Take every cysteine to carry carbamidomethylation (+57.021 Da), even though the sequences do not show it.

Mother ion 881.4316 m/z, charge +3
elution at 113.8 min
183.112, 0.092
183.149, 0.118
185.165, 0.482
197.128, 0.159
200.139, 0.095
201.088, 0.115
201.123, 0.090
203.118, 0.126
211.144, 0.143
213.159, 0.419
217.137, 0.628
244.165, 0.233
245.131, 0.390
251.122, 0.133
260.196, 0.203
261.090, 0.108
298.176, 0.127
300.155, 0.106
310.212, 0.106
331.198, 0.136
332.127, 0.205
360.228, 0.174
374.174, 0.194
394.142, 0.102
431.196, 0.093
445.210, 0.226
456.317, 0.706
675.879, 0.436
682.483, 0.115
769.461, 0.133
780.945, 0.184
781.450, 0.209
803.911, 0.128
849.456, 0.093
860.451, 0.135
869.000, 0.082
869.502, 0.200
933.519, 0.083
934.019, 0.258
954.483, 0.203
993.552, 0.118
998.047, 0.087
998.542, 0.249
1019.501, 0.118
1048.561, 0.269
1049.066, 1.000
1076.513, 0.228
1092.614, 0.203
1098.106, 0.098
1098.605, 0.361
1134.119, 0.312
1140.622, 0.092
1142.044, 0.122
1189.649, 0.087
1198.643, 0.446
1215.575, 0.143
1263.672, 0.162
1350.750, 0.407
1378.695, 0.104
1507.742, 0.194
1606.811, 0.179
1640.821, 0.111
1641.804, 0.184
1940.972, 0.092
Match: VLFMDEGMIVEDGNPKEFFLSPK
Confidence: 99%
Calculated monoisotopic mass: 2641.2808 Da
Bonds covered: 12 of 22
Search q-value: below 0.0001
Species: Bacillus atrophaeus
Neutral mass: 2641.273 Da
Fragment ions: a2 = 185.17, b2 = 213.16, y2 = 244.17, int. LSP = 298.18, y3 = 331.20, b3 = 360.23, int. FMD = 394.14, int. EGMI = 431.20, y14(2+) = 803.91, y7-18 = 849.46, y15(2+) = 860.45, y17(2+) = 954.48, y19(2+) = 1076.51, y9 = 1092.61, y20(2+) = 1142.04, y21(2+) = 1215.58, y11 = 1263.67, y12 = 1378.70, y13 = 1507.74, y14 = 1606.81
Looks chimeric with: LMEAVTEEAEASLNRTPDLLPVLK (3+, m/z 880.47): b2 = 245.13, y2 = 260.20, b3 = 374.17, b4 = 445.21, y4 = 456.32, y6 = 682.48

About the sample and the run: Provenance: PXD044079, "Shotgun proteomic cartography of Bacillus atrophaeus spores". The sample originates from Bacillus atrophaeus ATCC 9372. Experimental condition: strain: ATCC 9372; material: spores; extract: SDS-PAGE single band, trypsin digest. Cleaved with trypsin. MS/MS acquired on Q Exactive HF.